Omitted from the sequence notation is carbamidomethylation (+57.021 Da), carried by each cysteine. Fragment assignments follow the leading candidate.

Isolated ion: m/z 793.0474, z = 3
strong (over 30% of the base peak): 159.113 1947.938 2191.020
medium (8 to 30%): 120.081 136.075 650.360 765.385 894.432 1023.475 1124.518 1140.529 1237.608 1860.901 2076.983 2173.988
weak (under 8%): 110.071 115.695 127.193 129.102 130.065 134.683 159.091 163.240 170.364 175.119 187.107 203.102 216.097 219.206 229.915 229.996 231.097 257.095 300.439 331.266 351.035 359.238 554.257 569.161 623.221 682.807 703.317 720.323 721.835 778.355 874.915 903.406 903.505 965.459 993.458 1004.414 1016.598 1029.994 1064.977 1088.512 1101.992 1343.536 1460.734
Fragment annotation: no ion series assigned
Top candidate: none found

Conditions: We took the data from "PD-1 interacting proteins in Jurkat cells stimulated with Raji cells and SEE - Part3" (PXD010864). Sample from Homo sapiens. Conditions of this sample: strain: Jurkat T cells with Raji B cells; material: cell lysate; extract: Strep-Tactin affinity purification of PD-1 complexes. Peptides were generated by digestion with trypsin. The data come from Orbitrap Fusion Lumos. Fragments with a clear isotope pattern were recalculated as singly charged ions.